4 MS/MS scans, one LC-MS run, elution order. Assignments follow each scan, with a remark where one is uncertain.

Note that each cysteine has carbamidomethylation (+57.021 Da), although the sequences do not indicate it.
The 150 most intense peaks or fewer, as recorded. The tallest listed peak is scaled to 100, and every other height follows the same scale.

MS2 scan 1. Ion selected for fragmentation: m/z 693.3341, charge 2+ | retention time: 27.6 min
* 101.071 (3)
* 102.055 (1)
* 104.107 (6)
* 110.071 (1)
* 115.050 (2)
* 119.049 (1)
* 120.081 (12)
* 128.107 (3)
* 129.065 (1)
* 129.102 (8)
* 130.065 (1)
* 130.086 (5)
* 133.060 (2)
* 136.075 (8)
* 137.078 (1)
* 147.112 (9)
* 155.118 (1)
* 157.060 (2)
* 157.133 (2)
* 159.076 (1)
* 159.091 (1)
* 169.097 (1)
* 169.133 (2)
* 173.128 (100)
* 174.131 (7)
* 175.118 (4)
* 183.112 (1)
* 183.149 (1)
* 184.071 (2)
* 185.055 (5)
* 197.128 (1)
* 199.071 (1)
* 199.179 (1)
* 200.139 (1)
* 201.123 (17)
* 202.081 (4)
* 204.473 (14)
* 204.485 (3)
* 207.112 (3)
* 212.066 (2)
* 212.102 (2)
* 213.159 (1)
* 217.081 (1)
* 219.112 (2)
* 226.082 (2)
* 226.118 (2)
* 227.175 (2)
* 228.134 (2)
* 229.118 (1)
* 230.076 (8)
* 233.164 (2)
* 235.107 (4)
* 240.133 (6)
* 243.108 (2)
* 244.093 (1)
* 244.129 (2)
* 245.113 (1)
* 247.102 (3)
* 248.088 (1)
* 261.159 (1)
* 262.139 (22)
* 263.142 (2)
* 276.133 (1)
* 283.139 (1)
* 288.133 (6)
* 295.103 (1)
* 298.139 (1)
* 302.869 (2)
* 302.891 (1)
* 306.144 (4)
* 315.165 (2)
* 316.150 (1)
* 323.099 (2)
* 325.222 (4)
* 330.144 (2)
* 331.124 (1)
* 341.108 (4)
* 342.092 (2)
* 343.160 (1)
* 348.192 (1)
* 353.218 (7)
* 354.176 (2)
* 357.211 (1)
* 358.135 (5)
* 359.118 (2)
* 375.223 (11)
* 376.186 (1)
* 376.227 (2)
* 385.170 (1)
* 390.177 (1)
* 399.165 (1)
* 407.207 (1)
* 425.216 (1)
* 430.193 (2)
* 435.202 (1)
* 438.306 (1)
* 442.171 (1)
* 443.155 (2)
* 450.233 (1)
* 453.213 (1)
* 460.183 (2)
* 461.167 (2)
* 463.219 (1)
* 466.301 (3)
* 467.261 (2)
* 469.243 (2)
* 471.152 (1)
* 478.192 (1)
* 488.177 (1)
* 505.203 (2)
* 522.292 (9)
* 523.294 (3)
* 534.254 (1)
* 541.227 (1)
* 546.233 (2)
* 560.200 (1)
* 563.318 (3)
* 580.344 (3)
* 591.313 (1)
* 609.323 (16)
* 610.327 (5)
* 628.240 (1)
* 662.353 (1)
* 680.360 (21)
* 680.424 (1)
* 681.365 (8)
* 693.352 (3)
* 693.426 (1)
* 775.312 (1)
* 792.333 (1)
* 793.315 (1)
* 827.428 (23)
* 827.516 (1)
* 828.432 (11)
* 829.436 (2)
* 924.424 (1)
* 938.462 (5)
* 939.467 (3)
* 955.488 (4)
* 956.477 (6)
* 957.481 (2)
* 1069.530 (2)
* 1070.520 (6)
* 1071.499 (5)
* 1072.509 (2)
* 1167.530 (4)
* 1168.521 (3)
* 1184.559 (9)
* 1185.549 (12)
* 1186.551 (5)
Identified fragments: y1 +K at 147.112; y2 +D at 262.139; y3 +I at 375.223; y4 +F at 522.292; y5 +S at 609.323; y6 +A at 680.360; y7 +F at 827.428; y8 +Q[Deamidated] at 956.477; y9 +N[Deamidated] at 1071.499; y10 +N at 1185.549; b2 +SL at 201.123; b3 +N at 315.165; b4 +N[Deamidated] at 430.193; y1-18 at 129.102; y1-17 at 130.086; y2-18 at 244.129; y2-17 at 245.113; y3-18 at 357.211; y5-18 at 591.313; y6-18 at 662.353; y8-18 at 938.462; y10-18 at 1167.530; b2-18 at 183.112; b3-17 at 298.139; b5-18 at 541.227; a2 at 173.128; internal AS at 159.076; internal LN-28 at 200.139; internal NN[Deamidated]-28 at 202.081; internal SF-28 at 207.112; internal FA at 219.112; internal LN at 228.134; internal ID at 229.118; internal NN[Deamidated] at 230.076; internal FI-28 at 233.164; internal SF at 235.107; internal FI at 261.159; internal FAS-18 at 288.133; internal FAS at 306.144; internal LNN[Deamidated] at 343.160; internal SFI at 348.192; internal NN[Deamidated]Q[Deamidated] at 359.118; internal FID at 376.186; internal FASF at 453.213; internal SFID at 463.219; imm. F at 120.081; a2 M+1 at 174.131; y2 M+1 at 263.142; y3 M+1 at 376.227; y4 M+1 at 523.294; y5 M+1 at 610.327; y6 M+1 at 681.365; y7 M+1 at 828.432; y7 M+2 at 829.436; y8-18 M+1 at 939.467; y8 M+1 at 957.481; y9 M+1 at 1072.509; y10 M+1 at 1186.551
ID: SLNN[Deamidated]Q[Deamidated]FASFIDK
Probability: 0.40
Other possibilities: SLNN[Deamidated]QFASFIDK selected as M+1 0.25; SLN[Deamidated]NQ[Deamidated]FASFIDK 0.25; SLN[Deamidated]N[Deamidated]QFASFIDK 0.10

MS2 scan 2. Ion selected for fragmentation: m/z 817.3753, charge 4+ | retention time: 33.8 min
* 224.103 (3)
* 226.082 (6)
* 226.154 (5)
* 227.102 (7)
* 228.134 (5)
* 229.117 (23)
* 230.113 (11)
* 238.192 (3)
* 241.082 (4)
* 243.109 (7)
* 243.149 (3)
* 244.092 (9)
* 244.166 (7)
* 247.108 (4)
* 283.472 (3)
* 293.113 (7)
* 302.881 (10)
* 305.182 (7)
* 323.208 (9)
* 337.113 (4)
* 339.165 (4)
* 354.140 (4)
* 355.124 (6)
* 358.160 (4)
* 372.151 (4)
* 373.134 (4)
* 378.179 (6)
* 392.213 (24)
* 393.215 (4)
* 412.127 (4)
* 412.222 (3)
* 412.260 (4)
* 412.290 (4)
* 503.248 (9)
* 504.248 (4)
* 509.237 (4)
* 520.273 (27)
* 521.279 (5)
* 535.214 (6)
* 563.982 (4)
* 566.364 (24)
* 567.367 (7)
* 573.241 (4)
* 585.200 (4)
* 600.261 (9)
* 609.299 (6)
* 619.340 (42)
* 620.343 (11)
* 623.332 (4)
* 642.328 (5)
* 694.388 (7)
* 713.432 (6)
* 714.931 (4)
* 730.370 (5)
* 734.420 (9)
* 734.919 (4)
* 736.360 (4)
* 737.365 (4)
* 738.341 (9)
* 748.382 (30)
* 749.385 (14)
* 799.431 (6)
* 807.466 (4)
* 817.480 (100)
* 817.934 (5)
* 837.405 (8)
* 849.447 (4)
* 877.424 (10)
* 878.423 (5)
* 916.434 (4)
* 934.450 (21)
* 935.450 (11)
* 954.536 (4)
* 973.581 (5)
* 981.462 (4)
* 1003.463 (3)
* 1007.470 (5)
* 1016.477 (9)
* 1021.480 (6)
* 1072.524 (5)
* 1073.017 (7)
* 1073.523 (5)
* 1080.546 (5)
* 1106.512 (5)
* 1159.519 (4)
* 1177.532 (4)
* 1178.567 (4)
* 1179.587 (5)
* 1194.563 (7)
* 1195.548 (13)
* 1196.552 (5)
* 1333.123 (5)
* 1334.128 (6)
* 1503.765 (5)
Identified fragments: y3 +SAK at 305.182; y4 +S at 392.213; y5 +Q at 520.273; y6 +V at 619.340; y7 +E at 748.382; y8 +Q[Deamidated] at 877.424; y9 +G at 934.450; y10 +S at 1021.480; y12 +SS at 1195.548; y19(2+) at 1016.477; y24(2+) at 1334.128; b2 +DI at 229.117; b3 +E at 358.160; b5 +NQ at 600.261; y5-17 at 503.248; y7-18 at 730.370; y9-18 at 916.434; y10-18 at 1003.463; y12-18 at 1177.532; y19-18(2+) at 1007.470; internal EN-18 at 226.082; internal VQ at 228.134; internal TQ at 230.113; internal NQ at 243.109; internal EN at 244.092; internal YE at 293.113; internal ENQ-18 at 354.140; internal ENQ at 372.151; internal IEHE at 509.237; internal ENQY at 535.214; y4 M+1 at 393.215; y5-17 M+1 at 504.248; y5 M+1 at 521.279; y6 M+1 at 620.343; y7 M+1 at 749.385; y8 M+1 at 878.423; y9 M+1 at 935.450; y12 M+1 at 1196.552
ID: DIENQYETQ[Deamidated]ITQIEHEVSSSGQ[Deamidated]EVQSSAK
Probability: 0.55
Other possibilities: DIENQYETQITQIEHEVSSSGQ[Deamidated]EVQSSAK selected as M+1 0.25

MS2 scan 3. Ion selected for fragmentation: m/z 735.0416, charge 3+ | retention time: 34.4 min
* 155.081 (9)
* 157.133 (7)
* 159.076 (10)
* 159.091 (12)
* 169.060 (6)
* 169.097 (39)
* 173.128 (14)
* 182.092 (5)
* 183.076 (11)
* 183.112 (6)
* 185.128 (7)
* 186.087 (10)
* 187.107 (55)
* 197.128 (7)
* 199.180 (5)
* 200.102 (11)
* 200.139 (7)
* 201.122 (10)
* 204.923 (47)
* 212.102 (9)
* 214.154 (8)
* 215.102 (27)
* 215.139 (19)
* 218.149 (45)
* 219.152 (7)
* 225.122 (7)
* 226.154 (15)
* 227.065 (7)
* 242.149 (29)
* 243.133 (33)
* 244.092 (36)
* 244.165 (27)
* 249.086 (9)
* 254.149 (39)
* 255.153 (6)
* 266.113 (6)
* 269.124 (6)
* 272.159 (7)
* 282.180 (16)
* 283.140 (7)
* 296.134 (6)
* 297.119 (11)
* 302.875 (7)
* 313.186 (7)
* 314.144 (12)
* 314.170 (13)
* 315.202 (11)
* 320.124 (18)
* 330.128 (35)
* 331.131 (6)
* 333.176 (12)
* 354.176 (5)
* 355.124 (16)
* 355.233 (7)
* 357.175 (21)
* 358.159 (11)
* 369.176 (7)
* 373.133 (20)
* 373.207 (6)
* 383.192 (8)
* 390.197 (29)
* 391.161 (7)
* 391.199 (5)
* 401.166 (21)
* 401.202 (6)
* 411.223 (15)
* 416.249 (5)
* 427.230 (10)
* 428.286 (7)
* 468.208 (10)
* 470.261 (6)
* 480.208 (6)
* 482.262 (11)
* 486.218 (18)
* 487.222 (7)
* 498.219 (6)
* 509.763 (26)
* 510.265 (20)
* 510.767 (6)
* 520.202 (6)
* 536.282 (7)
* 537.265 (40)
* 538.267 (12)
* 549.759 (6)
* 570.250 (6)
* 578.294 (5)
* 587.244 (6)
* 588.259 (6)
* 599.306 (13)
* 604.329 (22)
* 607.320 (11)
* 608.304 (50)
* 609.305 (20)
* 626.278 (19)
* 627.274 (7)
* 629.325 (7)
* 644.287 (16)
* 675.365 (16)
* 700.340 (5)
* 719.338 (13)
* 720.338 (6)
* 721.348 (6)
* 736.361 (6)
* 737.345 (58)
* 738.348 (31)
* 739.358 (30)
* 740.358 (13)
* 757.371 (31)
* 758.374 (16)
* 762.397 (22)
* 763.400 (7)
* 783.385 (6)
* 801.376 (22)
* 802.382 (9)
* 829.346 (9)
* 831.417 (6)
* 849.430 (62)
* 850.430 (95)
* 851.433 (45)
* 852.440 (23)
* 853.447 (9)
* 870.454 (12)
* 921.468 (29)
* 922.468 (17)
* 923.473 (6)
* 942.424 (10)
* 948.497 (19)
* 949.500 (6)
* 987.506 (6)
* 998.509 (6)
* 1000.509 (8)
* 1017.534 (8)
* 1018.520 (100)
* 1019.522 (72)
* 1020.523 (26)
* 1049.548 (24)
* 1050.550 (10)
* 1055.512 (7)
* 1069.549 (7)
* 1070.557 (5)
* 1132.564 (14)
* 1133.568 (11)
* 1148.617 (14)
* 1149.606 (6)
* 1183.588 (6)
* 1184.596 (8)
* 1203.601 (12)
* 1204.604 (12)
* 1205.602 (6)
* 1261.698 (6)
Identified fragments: y2 +AK at 218.149; y3 +N[Deamidated] at 333.176; y4 +G at 390.197; y5 +F at 537.265; y6 +A at 608.304; y7 +E at 737.345; y7(2+) at 369.176; y8 +L at 850.430; y9(2+) +L at 482.262; b2 +GT at 159.076; b3 +L at 272.159; b4 +E at 401.202; b6 +DQ at 644.287; b7 +I at 757.371; b8 +I at 870.454; y2-18 at 200.139; y2-17 at 201.122; y7-18 at 719.338; b3-18 at 254.149; b4-18 at 383.192; b5-18 at 498.219; b6-18 at 626.278; a3 at 244.165; a4 at 373.207; internal GN[Deamidated]A at 244.092; internal LEA at 314.170; internal FGN[Deamidated] at 320.124; internal EDQ-18 at 355.124; internal QII at 355.233; internal DQI at 357.175; internal LED at 358.159; internal EDQ at 373.133; internal AFGN[Deamidated] at 391.161; internal DQII at 470.261; internal LEDQ at 486.218; y2 M+1 at 219.152; b3-18 M+1 at 255.153; y4 M+1 at 391.199; internal LEDQ M+1 at 487.222; y5 M+1 at 538.267; y6 M+1 at 609.305; y7-18 M+1 at 720.338; y7 M+1 at 738.348; b7 M+1 at 758.374; y8 M+1 at 851.433; y8 M+2 at 852.440; y8 M+3 at 853.447
ID: GTLEDQIISAN[Deamidated]PLLEAFGN[Deamidated]AK
Probability: 0.90
Order not shown by the fragments: G1-T2, D5-Q6, S9-P12, A20-K21

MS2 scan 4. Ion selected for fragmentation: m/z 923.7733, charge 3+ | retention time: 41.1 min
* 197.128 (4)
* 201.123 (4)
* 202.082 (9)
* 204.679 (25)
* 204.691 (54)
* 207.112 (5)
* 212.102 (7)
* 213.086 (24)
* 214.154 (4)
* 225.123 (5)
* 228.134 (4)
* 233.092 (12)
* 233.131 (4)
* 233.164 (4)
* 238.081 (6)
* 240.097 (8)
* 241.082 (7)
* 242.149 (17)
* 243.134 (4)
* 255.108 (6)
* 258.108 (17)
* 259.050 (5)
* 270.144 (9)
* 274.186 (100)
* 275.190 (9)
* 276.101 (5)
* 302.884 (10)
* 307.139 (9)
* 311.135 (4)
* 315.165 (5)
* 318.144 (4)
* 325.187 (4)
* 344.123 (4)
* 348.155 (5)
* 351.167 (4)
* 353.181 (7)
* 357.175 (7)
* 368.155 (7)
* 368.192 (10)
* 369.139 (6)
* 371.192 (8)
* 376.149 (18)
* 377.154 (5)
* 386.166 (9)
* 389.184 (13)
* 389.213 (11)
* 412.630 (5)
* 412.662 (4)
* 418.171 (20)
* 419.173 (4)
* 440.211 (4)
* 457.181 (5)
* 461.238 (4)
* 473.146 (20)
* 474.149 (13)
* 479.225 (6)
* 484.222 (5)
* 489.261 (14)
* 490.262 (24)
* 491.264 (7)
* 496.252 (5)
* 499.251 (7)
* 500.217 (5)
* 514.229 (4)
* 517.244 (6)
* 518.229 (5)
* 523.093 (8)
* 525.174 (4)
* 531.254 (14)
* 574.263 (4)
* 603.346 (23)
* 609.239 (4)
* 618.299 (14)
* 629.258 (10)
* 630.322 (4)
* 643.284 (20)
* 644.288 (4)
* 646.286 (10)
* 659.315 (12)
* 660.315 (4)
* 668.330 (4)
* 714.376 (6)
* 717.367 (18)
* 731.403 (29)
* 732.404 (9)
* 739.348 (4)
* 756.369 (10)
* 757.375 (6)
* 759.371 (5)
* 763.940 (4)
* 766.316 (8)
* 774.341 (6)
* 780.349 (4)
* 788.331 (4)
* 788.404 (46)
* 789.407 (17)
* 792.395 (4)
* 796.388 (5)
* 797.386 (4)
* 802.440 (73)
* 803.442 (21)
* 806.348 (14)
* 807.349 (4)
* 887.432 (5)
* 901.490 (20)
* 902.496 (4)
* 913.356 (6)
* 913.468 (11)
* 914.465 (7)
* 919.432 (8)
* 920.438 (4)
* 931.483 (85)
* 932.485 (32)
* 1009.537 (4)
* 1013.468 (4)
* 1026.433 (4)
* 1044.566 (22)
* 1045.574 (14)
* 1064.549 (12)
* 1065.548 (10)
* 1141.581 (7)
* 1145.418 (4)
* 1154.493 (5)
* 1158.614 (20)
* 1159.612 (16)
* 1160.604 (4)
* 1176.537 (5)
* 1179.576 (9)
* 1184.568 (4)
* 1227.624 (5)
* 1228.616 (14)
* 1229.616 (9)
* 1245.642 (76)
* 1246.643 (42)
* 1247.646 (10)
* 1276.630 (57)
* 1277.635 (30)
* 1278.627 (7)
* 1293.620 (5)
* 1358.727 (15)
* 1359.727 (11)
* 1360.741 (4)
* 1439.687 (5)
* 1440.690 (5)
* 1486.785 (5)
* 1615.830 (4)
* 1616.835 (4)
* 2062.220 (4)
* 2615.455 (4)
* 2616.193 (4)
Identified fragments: y2 +VR at 274.186; y3 +D at 389.213; y4 +T at 490.262; y5 +I at 603.346; y6 +Q at 731.403; y7 +A at 802.440; y8 +E at 931.483; y9 +L at 1044.566; y10 +N at 1158.614; y11 +S at 1245.642; y12 +I at 1358.727; y13 +Q at 1486.785; y14 +E at 1615.830; b7 at 913.356; b8 +I at 1026.433; b9 +Q at 1154.493; y6-17 at 714.376; y8-18 at 913.468; y10-17 at 1141.581; y11-18 at 1227.624; y11-17 at 1228.616; internal ISN at 315.165; internal IQE-18 at 353.181; internal NLE at 357.175; internal QEQ-18 at 368.155; internal IQE at 371.192; internal QEQ at 386.166; internal IQEQ at 499.251; y2 M+1 at 275.190; y4 M+1 at 491.264; y6 M+1 at 732.404; y7 M+1 at 803.442; y8-18 M+1 at 914.465; y8 M+1 at 932.485; y9 M+1 at 1045.574; y10 M+1 at 1159.612; y11-17 M+1 at 1229.616; y11 M+1 at 1246.643; y11 M+2 at 1247.646; y12 M+1 at 1359.727; y12 M+2 at 1360.741; y14 M+1 at 1616.835
ID: YCGQLQM[Dioxidation]IQEQISNLEAQITDVR
Probability: 0.85
Order not shown by the fragments: Y1-M7, V22-R23

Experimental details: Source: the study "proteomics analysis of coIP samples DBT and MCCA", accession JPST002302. The origin of the sample is Mus musculus. The proteins were cleaved with trypsin. MS/MS on Q Exactive, fragmentation by HCD.